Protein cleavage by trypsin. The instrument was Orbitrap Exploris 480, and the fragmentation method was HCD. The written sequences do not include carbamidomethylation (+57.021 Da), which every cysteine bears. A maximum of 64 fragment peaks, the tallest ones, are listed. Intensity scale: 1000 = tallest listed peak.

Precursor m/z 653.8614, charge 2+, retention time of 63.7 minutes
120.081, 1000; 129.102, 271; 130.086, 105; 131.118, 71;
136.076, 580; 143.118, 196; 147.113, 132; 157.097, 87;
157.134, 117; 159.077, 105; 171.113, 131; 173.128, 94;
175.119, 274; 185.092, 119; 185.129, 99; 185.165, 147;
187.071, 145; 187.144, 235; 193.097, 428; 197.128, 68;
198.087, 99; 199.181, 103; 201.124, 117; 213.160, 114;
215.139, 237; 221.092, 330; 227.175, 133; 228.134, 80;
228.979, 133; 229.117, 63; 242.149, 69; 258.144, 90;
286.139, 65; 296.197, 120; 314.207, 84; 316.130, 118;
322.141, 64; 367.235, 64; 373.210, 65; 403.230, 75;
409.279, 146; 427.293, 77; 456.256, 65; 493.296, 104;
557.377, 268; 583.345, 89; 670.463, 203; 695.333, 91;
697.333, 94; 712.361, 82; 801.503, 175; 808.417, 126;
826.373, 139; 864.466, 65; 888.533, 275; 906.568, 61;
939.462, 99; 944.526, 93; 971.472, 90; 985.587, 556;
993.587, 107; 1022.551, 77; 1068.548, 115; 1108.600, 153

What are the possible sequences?
GYTPSMIGIVLR (confidence 99%)

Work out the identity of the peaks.
imm Y at 136.08; y9 at 985.59; a2 at 193.10; b2 at 221.09; y8 at 888.53; y1 at 175.12; y5 at 557.38; y6 at 670.46; y7 at 801.50; PSM internal at 316.13; y9^2+ at 493.30; TPS internal at 286.14; b3 at 322.14
Probable co-eluting peptide: GLITLLYEGAQK [z=2] - y1 at 147.11; b2 at 171.11; y4 at 403.23; y6 at 695.33; y7 at 808.42; y9 at 1022.55